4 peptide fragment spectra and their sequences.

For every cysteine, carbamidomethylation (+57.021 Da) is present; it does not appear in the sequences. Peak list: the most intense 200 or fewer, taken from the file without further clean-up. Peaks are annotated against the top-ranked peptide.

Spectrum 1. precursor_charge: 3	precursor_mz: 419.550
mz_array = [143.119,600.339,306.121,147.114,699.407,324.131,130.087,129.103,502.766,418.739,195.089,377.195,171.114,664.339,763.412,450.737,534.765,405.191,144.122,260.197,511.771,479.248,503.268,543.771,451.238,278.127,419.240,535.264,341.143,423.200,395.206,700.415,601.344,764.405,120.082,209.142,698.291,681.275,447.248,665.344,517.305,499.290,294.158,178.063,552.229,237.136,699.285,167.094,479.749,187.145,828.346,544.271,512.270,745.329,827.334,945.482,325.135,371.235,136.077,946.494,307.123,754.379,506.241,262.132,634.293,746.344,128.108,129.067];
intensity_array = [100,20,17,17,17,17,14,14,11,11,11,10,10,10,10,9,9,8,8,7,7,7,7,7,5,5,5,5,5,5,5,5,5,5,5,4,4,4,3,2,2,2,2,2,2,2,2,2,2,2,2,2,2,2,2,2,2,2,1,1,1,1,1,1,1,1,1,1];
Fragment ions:
* 147.114 = y1
* 260.197 = y2
* 517.305 = y4
* 664.339 = y5
* 763.412 = y6
* 450.737 = y7 2+
* 479.248 = y8 2+
* 543.771 = y9 2+
* 171.114 = b2
* 129.103 = y1-H2O
* 130.087 = y1-NH3
* 371.235 = y3-NH3
* 499.290 = y4-H2O
* 600.339 = y5-CH4SO
* 699.407 = y6-CH4SO
* 418.739 = y7-CH4SO 2+
* 447.248 = y8-CH4SO 2+
* 511.771 = y9-CH4SO 2+
* 534.765 = y9-H2O 2+
* 143.119 = a2
* 167.094 = internal-GH-CO
* 195.089 = internal-GH
* 209.142 = internal-HV-CO
* 237.136 = internal-HV
* 294.158 = internal-GHV
* 306.121 = internal-EGH-H2O
* 324.131 = internal-EGH
* 423.200 = internal-EGHV
* 144.122 = a2 isotope
* 307.123 = internal-EGH-H2O isotope
* 325.135 = internal-EGH isotope
* 419.240 = y7-CH4SO 2+ isotope
* 451.238 = y7 2+ isotope
* 479.749 = y8 2+ isotope
* 512.270 = y9-CH4SO 2+ isotope
* 535.264 = y9-H2O 2+ isotope
* 544.271 = y9 2+ isotope
* 601.344 = y5-CH4SO isotope
* 665.344 = y5 isotope
* 700.415 = y6-CH4SO isotope
Match: GLEGHVM(ox)EQLK
Reliability: secure, 99%
Chemical formula: C53H89N15O18S
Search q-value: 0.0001

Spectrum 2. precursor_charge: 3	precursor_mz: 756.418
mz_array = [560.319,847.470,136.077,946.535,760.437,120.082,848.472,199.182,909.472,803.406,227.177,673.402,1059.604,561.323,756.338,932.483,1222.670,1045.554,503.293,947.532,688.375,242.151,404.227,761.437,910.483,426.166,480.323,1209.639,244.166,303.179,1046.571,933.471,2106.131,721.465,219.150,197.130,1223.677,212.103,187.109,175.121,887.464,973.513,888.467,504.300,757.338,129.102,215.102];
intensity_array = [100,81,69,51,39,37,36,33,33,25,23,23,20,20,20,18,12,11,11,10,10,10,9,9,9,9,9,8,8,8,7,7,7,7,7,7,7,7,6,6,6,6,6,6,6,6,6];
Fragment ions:
* 175.121 = y1
* 303.179 = y3
* 404.227 = y4
* 503.293 = y5
* 560.319 = y6
* 673.402 = y7
* 760.437 = y8
* 847.470 = y9
* 946.535 = y10
* 1059.604 = y11
* 1222.670 = y12
* 227.177 = b2
* 932.483 = b9
* 1045.554 = b10
* 199.182 = a2
* 187.109 = internal-VS
* 215.102 = internal-VD
* 120.082 = imm(F)
* 136.077 = imm(Y)
* 504.300 = y5 isotope
* 561.323 = y6 isotope
* 761.437 = y8 isotope
* 848.472 = y9 isotope
* 947.532 = y10 isotope
* 1223.677 = y12 isotope
Match: LIVDASEGFIYLVSSIGVTGAR
Reliability: secure, 99%
Chemical formula: C103H167N25O32
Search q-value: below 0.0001
Protein match: Tryptophan synthase alpha chain, chloroplastic (TSA1, Q42529)
Position in protein: 211-232

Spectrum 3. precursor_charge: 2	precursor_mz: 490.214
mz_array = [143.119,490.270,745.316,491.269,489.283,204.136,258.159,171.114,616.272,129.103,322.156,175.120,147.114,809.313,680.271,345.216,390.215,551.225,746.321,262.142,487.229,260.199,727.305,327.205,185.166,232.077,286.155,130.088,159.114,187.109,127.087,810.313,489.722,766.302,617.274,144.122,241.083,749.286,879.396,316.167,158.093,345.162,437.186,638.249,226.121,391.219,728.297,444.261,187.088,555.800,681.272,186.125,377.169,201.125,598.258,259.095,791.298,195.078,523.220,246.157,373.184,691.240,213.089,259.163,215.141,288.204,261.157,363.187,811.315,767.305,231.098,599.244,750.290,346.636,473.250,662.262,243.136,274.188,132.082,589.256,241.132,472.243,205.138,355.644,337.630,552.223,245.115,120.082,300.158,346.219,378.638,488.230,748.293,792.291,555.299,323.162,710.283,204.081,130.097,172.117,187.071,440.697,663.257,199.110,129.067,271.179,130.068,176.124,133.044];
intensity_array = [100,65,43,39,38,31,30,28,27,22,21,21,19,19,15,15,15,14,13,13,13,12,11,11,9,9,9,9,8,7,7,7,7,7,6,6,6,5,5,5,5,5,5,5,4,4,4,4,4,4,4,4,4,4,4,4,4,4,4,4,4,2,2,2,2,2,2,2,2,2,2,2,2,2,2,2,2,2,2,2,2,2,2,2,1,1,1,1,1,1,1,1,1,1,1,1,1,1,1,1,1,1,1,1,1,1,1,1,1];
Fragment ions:
* 175.120 = y1
* 322.156 = y2
* 437.186 = y3
* 551.225 = y4
* 680.271 = y5
* 809.313 = y6
* 171.114 = b2
* 300.158 = b3
* 158.093 = y1-NH3
* 258.159 = y2-CH4SO
* 373.184 = y3-CH4SO
* 487.229 = y4-CH4SO
* 616.272 = y5-CH4SO
* 662.262 = y5-H2O
* 745.316 = y6-CH4SO
* 791.298 = y6-H2O
* 792.291 = y6-NH3
* 143.119 = a2
* 144.122 = a2 isotope
* 172.117 = b2 isotope
* 176.124 = y1 isotope
* 259.163 = y2-CH4SO isotope
* 323.162 = y2 isotope
* 488.230 = y4-CH4SO isotope
* 552.223 = y4 isotope
* 617.274 = y5-CH4SO isotope
* 681.272 = y5 isotope
* 746.321 = y6-CH4SO isotope
* 810.313 = y6 isotope
* 811.315 = y6 2nd isotope
Match: GLEENDM(ox)R
Reliability: secure, 99%
Chemical formula: C37H62N12O17S
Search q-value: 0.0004

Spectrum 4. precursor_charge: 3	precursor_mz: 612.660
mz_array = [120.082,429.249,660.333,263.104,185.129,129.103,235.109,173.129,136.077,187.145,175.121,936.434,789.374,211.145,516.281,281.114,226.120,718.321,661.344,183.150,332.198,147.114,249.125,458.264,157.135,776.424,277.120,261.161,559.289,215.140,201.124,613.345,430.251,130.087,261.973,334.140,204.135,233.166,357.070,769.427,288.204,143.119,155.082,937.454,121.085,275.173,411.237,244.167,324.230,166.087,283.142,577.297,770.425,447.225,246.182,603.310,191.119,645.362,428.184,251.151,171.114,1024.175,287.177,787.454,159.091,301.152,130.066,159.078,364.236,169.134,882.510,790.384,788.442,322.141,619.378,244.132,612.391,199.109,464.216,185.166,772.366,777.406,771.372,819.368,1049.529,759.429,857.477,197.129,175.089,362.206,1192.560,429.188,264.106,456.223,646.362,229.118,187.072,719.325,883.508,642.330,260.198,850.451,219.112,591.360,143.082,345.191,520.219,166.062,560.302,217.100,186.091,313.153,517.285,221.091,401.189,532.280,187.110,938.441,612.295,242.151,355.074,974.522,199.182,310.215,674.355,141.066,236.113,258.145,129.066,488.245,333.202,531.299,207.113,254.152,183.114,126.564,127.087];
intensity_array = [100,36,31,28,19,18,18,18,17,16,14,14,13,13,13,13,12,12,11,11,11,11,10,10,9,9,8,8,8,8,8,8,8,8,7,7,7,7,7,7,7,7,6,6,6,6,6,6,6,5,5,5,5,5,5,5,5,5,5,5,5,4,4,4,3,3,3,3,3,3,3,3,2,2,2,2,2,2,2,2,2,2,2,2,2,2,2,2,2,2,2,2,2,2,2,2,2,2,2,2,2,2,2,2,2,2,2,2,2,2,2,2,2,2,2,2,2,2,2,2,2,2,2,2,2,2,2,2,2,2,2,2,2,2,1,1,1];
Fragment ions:
* 147.114 = y1
* 204.135 = y2
* 275.173 = y3
* 332.198 = y4
* 429.249 = y5
* 516.281 = y6
* 603.310 = y7
* 660.333 = y8
* 789.374 = y9
* 936.434 = y10
* 1049.529 = y11
* 143.082 = b2
* 244.132 = b3
* 301.152 = b4
* 464.216 = b5
* 577.297 = b6
* 674.355 = b7
* 129.103 = y1-H2O
* 130.087 = y1-NH3
* 187.110 = y2-NH3
* 258.145 = y3-NH3
* 642.330 = y8-H2O
* 771.372 = y9-H2O
* 226.120 = b3-H2O
* 283.142 = b4-H2O
* 559.289 = b6-H2O
* 769.427 = b8-H2O
* 882.510 = b9-H2O
* 646.362 = a7
* 127.087 = internal-PG-CO
* 129.066 = internal-GA
* 141.066 = internal-TG-H2O
* 155.082 = internal-PG
* 159.078 = internal-TG
* 183.150 = internal-LP-CO
* 187.072 = internal-EG
* 211.145 = internal-LP
* 221.091 = internal-GY
* 233.166 = internal-IF-CO
* 249.125 = internal-FE-CO
* 261.161 = internal-IF
* 277.120 = internal-FE
* 313.153 = internal-SPGA
* 322.141 = internal-TGY
* 324.230 = internal-LPL
* 334.140 = internal-FEG
* 447.225 = internal-IFEG
* 120.082 = imm(F)
* 136.077 = imm(Y)
* 121.085 = imm(F) isotope
* 333.202 = y4 isotope
* 430.251 = y5 isotope
* 517.285 = y6 isotope
* 770.425 = b8-H2O isotope
* 790.384 = y9 isotope
* 883.508 = b9-H2O isotope
Match: AATGYLPLIFEGSSPGAGK
Reliability: secure, 99%
Chemical formula: C84H130N20O26
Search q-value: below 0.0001

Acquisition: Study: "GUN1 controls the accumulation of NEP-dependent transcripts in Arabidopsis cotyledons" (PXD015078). Source species: Arabidopsis thaliana. Cleaved with trypsin. Data were collected on Q Exactive.